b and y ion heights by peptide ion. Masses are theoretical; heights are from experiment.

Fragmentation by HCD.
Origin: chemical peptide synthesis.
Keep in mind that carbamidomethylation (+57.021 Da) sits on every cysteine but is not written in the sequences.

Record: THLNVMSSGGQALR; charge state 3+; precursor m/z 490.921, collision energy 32
565.309 100 [b5] / 775.406 74 [y8] / 601.342 71 [y6] / 688.374 48 [y7] / 175.119 41 [y1] / 466.241 40 [b4] /
544.320 26 [y5] / 239.114 24 [b2] / 359.240 19 [y3] / 696.350 19 [b6] / 352.198 18 [b3] / 487.299 12 [y4] /
288.203 8 [y2] / 392.195 6 [b7 2+] / 344.690 5 [y7 2+] / 783.382 5 [b7] / 870.414 3 [b8] / 906.446 3 [y9] /
492.732 2 [b10 2+] / 233.624 2 [b4 2+]

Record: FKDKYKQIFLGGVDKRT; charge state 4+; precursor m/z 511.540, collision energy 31
120.066 100 [y1] / 589.997 61 [y15 3+] / 589.998 61 [b15 3+] / 732.400 51 [y7] / 519.289 47 [y4] / 519.293 47 [b4] /
496.780 39 [y9 2+] / 632.695 31 [y16 3+] / 553.322 28 [y10 2+] / 675.378 23 [y6] / 404.262 23 [y3] / 617.351 23 [y11 2+] /
423.246 20 [y8 2+] / 366.704 20 [y7 2+] / 276.167 18 [y2] / 276.171 18 [b2] / 656.377 17 [b10 2+] / 437.920 16 [b10 3+] /
618.357 15 [y5] / 551.654 13 [y14 3+] / 713.398 13 [b12 2+] / 338.193 12 [y6 2+] / 260.148 11 [y4 2+] / 260.150 11 [b4 2+] /
599.835 10 [b9 2+] / 845.484 10 [y8] / 681.399 8 [y12 2+] / 762.930 8 [y13 2+] / 762.932 8 [b13 2+] / 405.729 7 [b6 2+] /
391.198 7 [b3] / 202.634 5 [y3 2+] / 309.682 5 [y5 2+]

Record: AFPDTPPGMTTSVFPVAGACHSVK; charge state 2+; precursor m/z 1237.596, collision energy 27
971.979 100 [y19 2+] / 1128.543 57 [y22 2+] / 1022.503 18 [y20 2+] / 1025.520 15 [y10] / 1172.588 9 [y11] / 1942.951 8 [y19] /
532.240 6 [b5] / 1560.784 5 [y15] / 758.361 5 [y7] / 829.398 4 [y8] / 1459.736 3 [y14] / 1358.688 3 [y13] /
1302.604 3 [b13] / 1116.503 3 [b11] / 914.408 2 [b9] / 1164.543 2 [b23 2+] / 629.293 2 [b6]

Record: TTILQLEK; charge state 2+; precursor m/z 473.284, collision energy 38
147.113 100 [y1] / 630.382 59 [y5] / 389.239 41 [y3] / 203.103 36 [b2] / 743.466 28 [y6] / 276.155 24 [y2] /
517.298 23 [y4] / 844.514 6 [y7]

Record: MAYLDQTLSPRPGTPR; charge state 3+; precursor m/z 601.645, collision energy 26
662.852 100 [y12 2+] / 800.926 92 [y14 2+] / 719.394 72 [y13 2+] / 836.444 48 [y15 2+] / 605.339 25 [y11 2+] / 366.148 22 [b3] /
203.085 18 [b2] / 434.243 13 [y8 2+] / 541.309 13 [y10 2+] / 490.785 5 [y9 2+] / 390.727 4 [y7 2+] / 527.294 1 [y5] /
175.119 1 [y1]

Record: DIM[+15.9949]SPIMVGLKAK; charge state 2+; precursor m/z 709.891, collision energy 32
956.596 100 [y9] / 1043.628 70 [y10] / 376.154 53 [b3] / 229.118 40 [b2] / 746.459 25 [y7] / 516.350 24 [y5] /
147.113 22 [y1] / 595.835 21 [y11 2+] / 1190.664 20 [y11] / 615.419 17 [y6] / 478.802 16 [y9 2+] / 346.245 14 [y3] /
463.186 7 [b4] / 218.150 7 [y2] / 859.543 5 [y8]

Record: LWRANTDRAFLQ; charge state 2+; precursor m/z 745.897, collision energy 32
634.367 100 [y5] / 857.426 98 [b7] / 1035.522 79 [y9] / 147.076 76 [y1] / 672.862 72 [b11 2+] / 260.160 46 [y2] /
616.320 44 [b10 2+] / 507.267 38 [b8 2+] / 964.485 36 [y8] / 456.272 24 [b3] / 689.355 21 [y11 2+] / 300.171 21 [b2] /
596.315 16 [y10 2+] / 850.442 16 [y7] / 749.394 12 [y6] / 527.309 12 [b4]

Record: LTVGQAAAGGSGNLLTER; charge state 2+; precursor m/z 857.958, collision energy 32
1003.517 100 [y10] / 1074.554 84 [y11] / 1145.591 78 [y12] / 1216.628 56 [y13] / 946.495 25 [y9] / 1401.708 22 [y15] /
215.139 16 [b2] / 405.209 15 [y3] / 175.119 13 [y1] / 802.442 12 [y7] / 889.474 11 [y8] / 518.293 10 [y4] /
1344.687 8 [y14] / 499.287 6 [b5] / 304.162 5 [y2] / 570.325 5 [b6] / 631.377 4 [y5] / 1500.776 4 [y16] /
641.362 4 [b7] / 371.229 4 [b4] / 745.420 3 [y6] / 314.207 2 [b3]

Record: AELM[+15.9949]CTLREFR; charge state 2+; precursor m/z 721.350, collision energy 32
322.187 100 [y2] / 175.119 35 [y1] / 201.087 35 [b2] / 621.310 20 [y9 2+] / 314.171 14 [b3] / 1120.513 12 [b9] /
451.230 9 [y3] / 491.250 8 [y7 2+] / 411.235 5 [y6 2+] / 991.470 3 [b8] / 1267.581 3 [b10] / 461.206 3 [b4] /
685.831 2 [y10 2+]

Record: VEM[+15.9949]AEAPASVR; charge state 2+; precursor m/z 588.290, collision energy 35
529.309 100 [y5] / 600.346 81 [y6] / 800.426 77 [y8] / 175.119 63 [y1] / 729.389 58 [y7] / 229.118 33 [b2] /
376.154 23 [b3] / 947.461 18 [y9] / 474.234 11 [y9 2+] / 265.158 5 [y5 2+]

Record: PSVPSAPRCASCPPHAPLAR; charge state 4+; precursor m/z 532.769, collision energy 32
615.638 100 [y17 3+] / 185.092 17 [b2] / 922.954 15 [y17 2+] / 429.751 12 [y8 2+] / 648.661 11 [y18 3+] / 456.293 10 [y4] /
761.442 9 [y7] / 874.428 8 [y16 2+] / 527.330 8 [y5] / 858.494 6 [y8] / 583.287 6 [y16 3+] / 677.672 5 [y19 3+] /
664.389 5 [y6] / 175.119 5 [y1] / 795.393 4 [y14 2+] / 284.160 3 [b3] / 381.213 3 [b4] / 381.224 3 [y7 2+] /
332.698 3 [y6 2+] / 509.766 2 [y9 2+] / 830.912 2 [y15 2+] / 530.598 1 [y14 3+] / 553.282 1 [y10 2+] / 628.307 1 [b18 3+] /
555.772 1 [b11 2+] / 554.277 1 [y15 3+]

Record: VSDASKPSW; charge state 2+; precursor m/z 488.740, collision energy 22
790.373 100 [y7] / 877.405 72 [y8] / 187.108 62 [b2] / 604.309 30 [y5] / 675.346 25 [y6] / 302.135 14 [b3] /
389.182 12 [y3] / 439.206 11 [y8 2+] / 373.172 9 [b4] / 772.384 8 [b8] / 517.277 7 [y4] / 205.097 7 [y1] /
395.690 3 [y7 2+] / 588.299 3 [b6] / 460.204 3 [b5] / 292.129 2 [y2] / 685.352 1 [b7] / 338.177 1 [y6 2+]

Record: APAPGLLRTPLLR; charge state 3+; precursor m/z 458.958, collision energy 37
568.369 100 [y10 2+] / 603.888 46 [y11 2+] / 169.097 27 [b2] / 519.843 22 [y9 2+] / 175.119 21 [y1] / 652.414 14 [y12 2+] /
599.388 6 [y5] / 498.340 6 [y4] / 240.134 3 [b3] / 491.332 3 [y8 2+] / 434.790 2 [y7 2+] / 288.203 1 [y2] /
378.248 1 [y6 2+] / 401.287 1 [y3] / 1038.678 1 [y9] / 249.674 1 [y4 2+] / 755.489 1 [y6] / 1135.731 1 [y10]